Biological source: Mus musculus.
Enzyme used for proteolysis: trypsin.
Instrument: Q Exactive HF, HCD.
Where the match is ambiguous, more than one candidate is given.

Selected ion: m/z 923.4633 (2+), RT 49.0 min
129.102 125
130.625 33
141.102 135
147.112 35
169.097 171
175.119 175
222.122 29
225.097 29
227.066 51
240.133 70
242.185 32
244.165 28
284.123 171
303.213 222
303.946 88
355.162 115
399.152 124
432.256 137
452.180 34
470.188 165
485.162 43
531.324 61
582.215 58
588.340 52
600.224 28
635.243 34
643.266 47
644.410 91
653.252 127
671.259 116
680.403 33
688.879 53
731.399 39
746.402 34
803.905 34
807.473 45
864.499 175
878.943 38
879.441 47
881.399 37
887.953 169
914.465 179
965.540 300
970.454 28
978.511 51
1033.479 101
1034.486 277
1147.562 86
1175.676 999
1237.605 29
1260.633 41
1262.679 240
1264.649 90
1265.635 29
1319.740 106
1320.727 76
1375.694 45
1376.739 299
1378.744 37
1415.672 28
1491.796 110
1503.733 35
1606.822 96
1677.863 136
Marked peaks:
141.102	a2+
169.097	b2+
175.119	y1+
222.122	b3-H2O+
240.133	b3+
284.123	int PAD
303.213	y2+
355.162	b4+
399.152	int PADD
432.256	y3+
452.180	b5-H2O+
470.188	b5+
531.324	y4+
588.340	y10++
643.266	a8+
644.410	y5+
653.252	b8-H2O+
671.259	b8+
688.879	y13++
746.402	y14++
803.905	y15++
807.473	y6+
864.499	y7+
878.943	y17-H2O++
879.441	y17-NH3++
881.399	b10+
887.953	y17++
914.465	precursor-H2O++
965.540	y8+
1175.676	y10+
1319.740	y12+
1376.739	y13+
1491.796	y14+
1606.822	y15+
1677.863	y16+
Candidate: APADDGGSPITGYLVEKR (90%)
Modifications: none; Molecular formula: C80H128N22O28; Calculated monoisotopic mass: 1844.9268 Da; Error: -8.0 ppm; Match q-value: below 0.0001; From protein: Titin (Ttn, A2ASS6); Organism: Mus musculus; Measured neutral mass: 1844.912 Da; Order taken from the database: G7-S8, P9-I10